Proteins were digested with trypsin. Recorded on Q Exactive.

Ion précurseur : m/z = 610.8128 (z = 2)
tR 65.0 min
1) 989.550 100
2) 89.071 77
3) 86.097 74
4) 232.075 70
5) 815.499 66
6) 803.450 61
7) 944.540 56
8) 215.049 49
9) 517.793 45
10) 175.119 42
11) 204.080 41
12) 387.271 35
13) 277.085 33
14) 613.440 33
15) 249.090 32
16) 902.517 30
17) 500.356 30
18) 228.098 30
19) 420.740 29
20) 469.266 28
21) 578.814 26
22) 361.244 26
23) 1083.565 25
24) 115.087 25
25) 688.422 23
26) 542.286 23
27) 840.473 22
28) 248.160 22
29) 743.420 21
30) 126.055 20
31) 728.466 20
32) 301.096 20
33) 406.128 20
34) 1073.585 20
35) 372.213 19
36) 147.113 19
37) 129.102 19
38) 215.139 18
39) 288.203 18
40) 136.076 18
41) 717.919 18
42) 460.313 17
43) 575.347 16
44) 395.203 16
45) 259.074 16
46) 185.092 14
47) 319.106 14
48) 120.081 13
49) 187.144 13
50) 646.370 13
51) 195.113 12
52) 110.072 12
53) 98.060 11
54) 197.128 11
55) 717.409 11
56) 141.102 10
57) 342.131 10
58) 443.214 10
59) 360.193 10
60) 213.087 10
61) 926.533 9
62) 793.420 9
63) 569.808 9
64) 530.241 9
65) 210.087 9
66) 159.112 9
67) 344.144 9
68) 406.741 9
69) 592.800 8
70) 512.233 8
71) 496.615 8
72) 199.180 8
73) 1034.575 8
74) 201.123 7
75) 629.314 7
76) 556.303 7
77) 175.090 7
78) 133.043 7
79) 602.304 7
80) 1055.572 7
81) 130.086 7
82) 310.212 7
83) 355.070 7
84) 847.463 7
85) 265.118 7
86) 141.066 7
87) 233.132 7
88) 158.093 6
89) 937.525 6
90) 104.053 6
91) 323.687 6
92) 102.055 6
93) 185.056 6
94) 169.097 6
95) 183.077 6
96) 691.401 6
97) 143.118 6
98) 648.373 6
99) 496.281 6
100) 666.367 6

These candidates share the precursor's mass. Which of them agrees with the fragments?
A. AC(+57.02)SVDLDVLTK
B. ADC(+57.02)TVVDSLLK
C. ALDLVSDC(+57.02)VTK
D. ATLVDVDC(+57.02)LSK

The peptide is AC(+57.02)SVDLDVLTK (A). b and y ion matches: 10 for A, 4 for B, 2 for C and 1 for D.

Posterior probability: 0.99
Peak labels: 147.113 y1, 248.160 y2, 361.244 y3, 460.313 y4, 688.422 y6, 803.450 y7, 902.517 y8, 989.550 y9, 232.075 b2, 319.106 b3, 129.102 y1-H2O, 130.086 y1-NH3, 301.096 b3-H2O, 204.080 a2, 602.304 precursor-NH3++, 344.144 DLD internal, 443.214 VDLD internal, 86.097 imm. L/I, 133.043 imm. C(cam)